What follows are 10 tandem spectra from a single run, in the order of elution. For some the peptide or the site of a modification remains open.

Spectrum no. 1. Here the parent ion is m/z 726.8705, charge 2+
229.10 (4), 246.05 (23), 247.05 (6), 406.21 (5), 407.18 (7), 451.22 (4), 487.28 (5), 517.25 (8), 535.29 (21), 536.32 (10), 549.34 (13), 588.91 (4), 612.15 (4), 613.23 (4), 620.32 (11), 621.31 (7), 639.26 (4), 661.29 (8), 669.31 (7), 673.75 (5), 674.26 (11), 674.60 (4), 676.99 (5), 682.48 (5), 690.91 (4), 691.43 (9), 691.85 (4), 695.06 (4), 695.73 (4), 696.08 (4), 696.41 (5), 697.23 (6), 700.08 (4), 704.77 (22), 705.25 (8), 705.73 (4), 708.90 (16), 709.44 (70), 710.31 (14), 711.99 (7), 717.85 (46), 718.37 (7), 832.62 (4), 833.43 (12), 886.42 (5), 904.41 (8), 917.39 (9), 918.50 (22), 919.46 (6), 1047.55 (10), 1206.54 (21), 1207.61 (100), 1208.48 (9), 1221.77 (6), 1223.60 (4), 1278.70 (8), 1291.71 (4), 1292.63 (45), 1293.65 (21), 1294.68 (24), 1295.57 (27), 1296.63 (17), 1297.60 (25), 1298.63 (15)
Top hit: [TMTpro]-TEPAESATDAR isolated at M+1
Estimated confidence: weak
Assigned peaks: y2 246.05; y6 620.32; y9 917.39; b1 406.21; b2 535.29; b6 919.46; b9 1206.54; y2-NH3 229.10; b2-H2O 517.25

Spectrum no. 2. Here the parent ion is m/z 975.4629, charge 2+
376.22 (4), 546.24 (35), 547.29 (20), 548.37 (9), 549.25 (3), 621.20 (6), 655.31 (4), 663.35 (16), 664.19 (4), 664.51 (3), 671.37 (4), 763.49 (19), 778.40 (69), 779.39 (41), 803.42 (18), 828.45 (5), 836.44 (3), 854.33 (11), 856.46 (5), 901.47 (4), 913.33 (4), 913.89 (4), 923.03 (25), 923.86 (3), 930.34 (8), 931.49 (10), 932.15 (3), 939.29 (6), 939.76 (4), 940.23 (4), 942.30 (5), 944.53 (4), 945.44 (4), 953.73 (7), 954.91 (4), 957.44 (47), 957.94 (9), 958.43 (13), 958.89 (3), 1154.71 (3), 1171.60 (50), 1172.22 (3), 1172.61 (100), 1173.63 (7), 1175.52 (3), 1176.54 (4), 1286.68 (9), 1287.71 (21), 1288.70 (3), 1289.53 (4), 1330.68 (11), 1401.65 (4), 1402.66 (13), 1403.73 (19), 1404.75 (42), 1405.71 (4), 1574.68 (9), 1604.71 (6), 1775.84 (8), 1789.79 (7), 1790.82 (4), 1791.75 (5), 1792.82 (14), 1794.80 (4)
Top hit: [TMTpro]-AGDDDPSGGVLDGAQDR isolated at M+1
Estimated confidence: strong
Assigned peaks: y5 546.24; y9 930.34; y12 1171.60; y13 1286.68; y14 1401.65; b1 376.22; b3 548.37; b4 663.35; b5 778.40; b10 1175.52; b11 1288.70; b12 1403.73; y8-NH3 856.46; y12-NH3 1154.71; b7-H2O 944.53; b7-NH3 945.44; b3 isotope 549.25; b4 isotope 664.19; b5 isotope 779.39

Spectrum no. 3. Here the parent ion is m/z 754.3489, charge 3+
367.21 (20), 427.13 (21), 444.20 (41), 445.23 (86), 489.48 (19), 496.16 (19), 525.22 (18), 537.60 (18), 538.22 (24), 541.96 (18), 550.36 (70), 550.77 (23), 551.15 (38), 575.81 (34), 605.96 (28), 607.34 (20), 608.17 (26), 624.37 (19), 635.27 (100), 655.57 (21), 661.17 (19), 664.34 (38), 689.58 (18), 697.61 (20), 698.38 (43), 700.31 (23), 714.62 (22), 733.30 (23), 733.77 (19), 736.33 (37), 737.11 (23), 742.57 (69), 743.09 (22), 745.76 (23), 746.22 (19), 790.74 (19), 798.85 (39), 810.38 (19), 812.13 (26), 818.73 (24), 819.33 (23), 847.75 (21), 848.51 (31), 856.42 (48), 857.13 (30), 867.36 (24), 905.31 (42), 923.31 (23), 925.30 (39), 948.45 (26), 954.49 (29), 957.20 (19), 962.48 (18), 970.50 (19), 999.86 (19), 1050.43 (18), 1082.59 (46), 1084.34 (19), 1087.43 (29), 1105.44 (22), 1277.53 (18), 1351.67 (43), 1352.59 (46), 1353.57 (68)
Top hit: [TMTpro]-LAEGGTDTC[Carbamidomethyl]QGDSGGPMFR isolated at M+1
Estimated confidence: strong
Assigned peaks: y4 550.36; y5 607.34; y6 664.34; y9 923.31; b2 489.48; b7 948.45; b13^2+ 798.85; y7-H2O 733.30

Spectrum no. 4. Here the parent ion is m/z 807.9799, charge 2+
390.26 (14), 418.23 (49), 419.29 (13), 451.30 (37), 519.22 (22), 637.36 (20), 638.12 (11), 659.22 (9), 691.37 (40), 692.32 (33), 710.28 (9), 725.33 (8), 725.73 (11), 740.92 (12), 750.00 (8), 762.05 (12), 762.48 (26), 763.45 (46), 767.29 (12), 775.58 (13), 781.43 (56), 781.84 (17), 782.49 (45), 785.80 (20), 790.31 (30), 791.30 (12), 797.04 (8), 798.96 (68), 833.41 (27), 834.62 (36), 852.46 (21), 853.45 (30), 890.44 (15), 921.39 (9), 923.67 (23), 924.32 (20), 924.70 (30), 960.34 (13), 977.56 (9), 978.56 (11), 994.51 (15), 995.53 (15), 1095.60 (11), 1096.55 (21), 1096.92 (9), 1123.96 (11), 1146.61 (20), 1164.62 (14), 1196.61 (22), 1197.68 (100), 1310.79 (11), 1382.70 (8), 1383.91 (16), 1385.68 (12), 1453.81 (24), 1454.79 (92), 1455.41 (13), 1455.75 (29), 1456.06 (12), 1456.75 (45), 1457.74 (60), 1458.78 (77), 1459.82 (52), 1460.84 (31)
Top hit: [TMTpro]-LTTAAAGSWK[TMTpro] isolated at M+1
Estimated confidence: very strong
Assigned peaks: y1 451.30; y2 637.36; y4 781.43; y5 852.46; y7 994.51; y8 1095.60; y9 1196.61; b1 418.23; b2 519.22; b4 691.37; b5 762.48; b6 833.41; b7 890.44; b8 977.56; y4-H2O 763.45; a1 390.26; b1 isotope 419.29

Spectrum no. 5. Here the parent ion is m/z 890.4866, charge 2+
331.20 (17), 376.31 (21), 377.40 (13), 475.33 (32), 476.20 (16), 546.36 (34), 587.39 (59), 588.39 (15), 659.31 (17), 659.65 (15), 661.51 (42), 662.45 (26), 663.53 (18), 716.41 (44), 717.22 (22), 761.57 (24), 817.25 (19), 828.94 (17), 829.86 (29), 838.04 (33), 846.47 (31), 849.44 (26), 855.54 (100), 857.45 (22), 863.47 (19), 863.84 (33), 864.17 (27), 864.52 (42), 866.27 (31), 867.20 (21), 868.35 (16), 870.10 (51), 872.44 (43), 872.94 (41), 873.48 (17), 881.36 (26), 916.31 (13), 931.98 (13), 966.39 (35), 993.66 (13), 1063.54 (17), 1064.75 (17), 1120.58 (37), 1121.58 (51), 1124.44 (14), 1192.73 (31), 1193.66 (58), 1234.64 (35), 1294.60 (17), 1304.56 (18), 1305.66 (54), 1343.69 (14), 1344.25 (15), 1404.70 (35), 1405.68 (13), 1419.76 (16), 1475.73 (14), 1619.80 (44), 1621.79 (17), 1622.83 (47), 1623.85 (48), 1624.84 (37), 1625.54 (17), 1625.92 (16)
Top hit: [TMTpro]-AVALGFAEEPEVSR isolated at M+1
Estimated confidence: very strong
Assigned peaks: y5 587.39; y6 716.41; y9 1063.54; y10 1120.58; y12 1304.56; b1 376.31; b2 475.33; b3 546.36; b4 659.65; b6 863.47; b9 1192.73; precursor-H2O^2+ 881.36; y5 isotope 588.39; y6 isotope 717.22

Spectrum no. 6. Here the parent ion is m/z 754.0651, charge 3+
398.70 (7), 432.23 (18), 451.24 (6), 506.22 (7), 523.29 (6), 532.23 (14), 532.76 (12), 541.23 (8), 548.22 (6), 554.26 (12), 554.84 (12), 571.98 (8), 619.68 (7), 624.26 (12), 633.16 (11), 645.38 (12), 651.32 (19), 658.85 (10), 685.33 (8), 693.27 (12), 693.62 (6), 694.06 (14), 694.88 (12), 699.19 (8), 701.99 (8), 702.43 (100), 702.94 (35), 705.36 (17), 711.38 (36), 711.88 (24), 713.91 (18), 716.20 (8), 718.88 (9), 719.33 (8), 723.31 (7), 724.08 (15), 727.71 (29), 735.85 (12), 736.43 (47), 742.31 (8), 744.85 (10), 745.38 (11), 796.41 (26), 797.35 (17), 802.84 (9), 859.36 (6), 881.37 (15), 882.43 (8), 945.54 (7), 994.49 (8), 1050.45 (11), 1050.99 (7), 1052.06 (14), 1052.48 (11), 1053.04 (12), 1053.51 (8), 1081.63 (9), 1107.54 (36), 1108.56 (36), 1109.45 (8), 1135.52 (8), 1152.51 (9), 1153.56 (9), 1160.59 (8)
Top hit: [TMTpro]-FAAETGLSAPTLPWHSNR isolated at M+1
Estimated confidence: very strong
Assigned peaks: y5 699.19; y6 796.41; y6^2+ 398.70; y9 1107.54; y9^2+ 554.26; y11^2+ 633.16; b2 523.29; b4 723.31; b6 881.37; b7 994.49; b8 1081.63; b9 1152.51; y10-H2O 1160.59; b4-H2O 705.36; y6 isotope 797.35; b6 isotope 882.43

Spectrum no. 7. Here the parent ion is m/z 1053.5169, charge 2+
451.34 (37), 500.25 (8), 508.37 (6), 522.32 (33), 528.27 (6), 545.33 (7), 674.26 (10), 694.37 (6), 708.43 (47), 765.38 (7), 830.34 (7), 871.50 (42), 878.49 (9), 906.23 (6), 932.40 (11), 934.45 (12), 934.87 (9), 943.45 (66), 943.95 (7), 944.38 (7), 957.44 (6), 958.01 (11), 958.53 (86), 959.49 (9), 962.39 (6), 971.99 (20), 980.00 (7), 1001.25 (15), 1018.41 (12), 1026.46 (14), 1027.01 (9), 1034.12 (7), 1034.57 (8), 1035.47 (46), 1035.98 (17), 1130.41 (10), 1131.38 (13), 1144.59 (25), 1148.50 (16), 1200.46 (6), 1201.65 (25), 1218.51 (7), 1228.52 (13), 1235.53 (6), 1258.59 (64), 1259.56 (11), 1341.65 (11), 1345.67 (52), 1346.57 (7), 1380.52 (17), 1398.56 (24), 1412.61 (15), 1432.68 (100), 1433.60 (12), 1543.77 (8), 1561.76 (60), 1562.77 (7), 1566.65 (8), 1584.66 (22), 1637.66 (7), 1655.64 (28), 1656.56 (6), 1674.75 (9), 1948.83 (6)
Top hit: YGPNLESSGGWSYWAK[TMTpro]
Estimated confidence: very strong
Assigned peaks: y1 451.34; y2 522.32; y3 708.43; y4 871.50; y5 958.53; y6 1144.59; y7 1201.65; y8 1258.59; y9 1345.67; y10 1432.68; y11 1561.76; y12 1674.75; y14^2+ 943.45; y15^2+ 971.99; b5 545.33; b6 674.26; b10 962.39; b11 1148.50; b12 1235.53; b13 1398.56; b14 1584.66; b15 1655.64; y11-H2O 1543.77; b5-NH3 528.27; b8-H2O 830.34; b11-H2O 1130.41; b11-NH3 1131.38; b12-NH3 1218.51; b13-H2O 1380.52; b14-H2O 1566.65; b15-H2O 1637.66; a10 or y14-H2O^2+ 934.45; y5 isotope 959.49; y8 isotope 1259.56; y9 isotope 1346.57; y10 isotope 1433.60; y11 isotope 1562.77; b15 isotope 1656.56

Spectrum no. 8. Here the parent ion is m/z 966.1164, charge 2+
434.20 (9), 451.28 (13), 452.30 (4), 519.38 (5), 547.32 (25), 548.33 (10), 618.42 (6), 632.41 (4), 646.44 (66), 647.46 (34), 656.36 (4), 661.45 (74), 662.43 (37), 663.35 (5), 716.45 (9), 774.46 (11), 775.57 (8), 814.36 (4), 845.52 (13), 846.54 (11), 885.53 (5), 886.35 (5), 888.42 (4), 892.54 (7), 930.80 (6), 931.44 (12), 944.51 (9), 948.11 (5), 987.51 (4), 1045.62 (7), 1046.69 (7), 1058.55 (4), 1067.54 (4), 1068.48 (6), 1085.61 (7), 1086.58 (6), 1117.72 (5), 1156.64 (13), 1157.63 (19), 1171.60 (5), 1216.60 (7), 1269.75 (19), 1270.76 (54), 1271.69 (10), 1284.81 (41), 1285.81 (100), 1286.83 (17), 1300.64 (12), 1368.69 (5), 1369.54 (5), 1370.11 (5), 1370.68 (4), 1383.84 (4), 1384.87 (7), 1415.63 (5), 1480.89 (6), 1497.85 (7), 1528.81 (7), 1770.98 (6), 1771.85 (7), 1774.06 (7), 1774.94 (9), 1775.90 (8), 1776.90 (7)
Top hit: [TMTpro]-ELVPAATVALPLK[TMTpro] isolated at M+1
Estimated confidence: very strong
Assigned peaks: y1 451.28; y3 661.45; y4 774.46; y5 845.52; y6 944.51; y7 1045.62; y10 1284.81; y11 1383.84; b1 434.20; b2 547.32; b3 646.44; b5 814.36; b6 885.53; b8 1085.61; b9 1156.64; b10 1269.75; b8-H2O 1067.54; a2 519.38; a3 618.42; y1 isotope 452.30; b2 isotope 548.33; b3 isotope 647.46; y3 isotope 662.43; b8 isotope 1086.58

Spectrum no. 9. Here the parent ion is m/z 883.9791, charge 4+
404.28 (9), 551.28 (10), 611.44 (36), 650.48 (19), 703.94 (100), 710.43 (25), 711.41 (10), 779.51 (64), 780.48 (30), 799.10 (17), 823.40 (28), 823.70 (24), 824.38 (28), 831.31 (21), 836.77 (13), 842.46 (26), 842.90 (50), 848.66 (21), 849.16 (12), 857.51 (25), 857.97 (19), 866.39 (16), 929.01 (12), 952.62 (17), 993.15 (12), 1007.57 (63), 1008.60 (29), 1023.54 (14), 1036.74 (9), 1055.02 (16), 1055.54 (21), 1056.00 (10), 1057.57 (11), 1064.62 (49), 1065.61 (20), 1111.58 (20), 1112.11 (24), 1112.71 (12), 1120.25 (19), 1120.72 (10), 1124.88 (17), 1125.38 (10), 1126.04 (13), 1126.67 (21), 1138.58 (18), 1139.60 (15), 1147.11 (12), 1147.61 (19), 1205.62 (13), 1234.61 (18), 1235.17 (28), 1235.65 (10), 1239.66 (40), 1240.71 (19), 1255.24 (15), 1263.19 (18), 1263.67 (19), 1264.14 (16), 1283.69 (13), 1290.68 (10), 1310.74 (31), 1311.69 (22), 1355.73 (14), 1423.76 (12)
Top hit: [TMTpro]-VFVEVEGPEEEQK[TMTpro]IATDAEIVWLHR isolated at M+1
Estimated confidence: moderate
Next best: [TMTpro]-VFVEVEGPEEEQ[Deamidated]K[TMTpro]IATDAEIVWLHR [very weak]
The 1 Da shift has two readings: isotope or deamidation.
Assigned peaks, taking the likeliest candidate: y4 611.44; y5 710.43; y7 952.62; y8 1023.54; y9 1138.58; y10 1239.66; y11 1310.74; y12 1423.76; y15^2+ 1057.57; y18^2+ 1234.61; y19^2+ 1263.19; y19^3+ 842.90; b1 404.28; b2 551.28; b3 650.48; b4 779.51; b6 1007.57; b7 1064.62; b13^2+ 1055.02; b14^2+ 1111.58; b15^2+ 1147.61; b17^2+ 1255.24; b9 or b18^2+ 1290.68; y5 isotope 711.41; b4 isotope 780.48; b6 isotope 1008.60; b7 isotope 1065.61; y9 isotope 1139.60; y10 isotope 1240.71; y11 isotope 1311.69

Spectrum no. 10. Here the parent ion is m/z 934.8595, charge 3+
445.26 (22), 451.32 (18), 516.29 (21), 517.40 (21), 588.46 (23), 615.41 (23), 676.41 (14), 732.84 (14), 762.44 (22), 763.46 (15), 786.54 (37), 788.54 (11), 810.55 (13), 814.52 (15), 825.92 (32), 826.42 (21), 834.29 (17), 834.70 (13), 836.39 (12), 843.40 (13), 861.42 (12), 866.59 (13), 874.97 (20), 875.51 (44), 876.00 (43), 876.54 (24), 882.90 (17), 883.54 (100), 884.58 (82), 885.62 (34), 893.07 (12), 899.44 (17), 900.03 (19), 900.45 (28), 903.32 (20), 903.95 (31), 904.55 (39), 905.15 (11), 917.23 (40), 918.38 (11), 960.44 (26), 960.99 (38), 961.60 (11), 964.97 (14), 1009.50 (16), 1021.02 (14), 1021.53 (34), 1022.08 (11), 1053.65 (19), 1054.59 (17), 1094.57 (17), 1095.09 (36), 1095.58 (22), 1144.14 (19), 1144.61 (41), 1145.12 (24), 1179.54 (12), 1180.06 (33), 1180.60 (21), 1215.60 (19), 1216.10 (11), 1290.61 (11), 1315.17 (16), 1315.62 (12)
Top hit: [TMTpro]-ELTGGFGVDVAIDAVGIPATYK[TMTpro] isolated at M+1
Estimated confidence: strong
Assigned peaks: y1 451.32; y4 786.54; y5 883.54; y7 1053.65; y17^2+ 1021.02; b5 762.44; b9 1180.60; b14^2+ 825.92; b15^2+ 874.97; b16^2+ 903.95; b17^2+ 960.44; b20^2+ 1095.09

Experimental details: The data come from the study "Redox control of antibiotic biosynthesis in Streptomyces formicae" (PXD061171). Origin (species): Streptomyces formicae. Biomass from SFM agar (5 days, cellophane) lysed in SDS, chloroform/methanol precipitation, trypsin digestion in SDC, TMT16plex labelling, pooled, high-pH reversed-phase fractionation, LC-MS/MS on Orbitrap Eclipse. Recorded for this sample: material: whole-cell biomass; medium: SFM agar; time: 5 days growth. The proteins underwent trypsin digestion. MS2 spectra: CID, acquired on Orbitrap Eclipse. Low-resolution MS/MS; allow 0.5 m/z on fragment masses.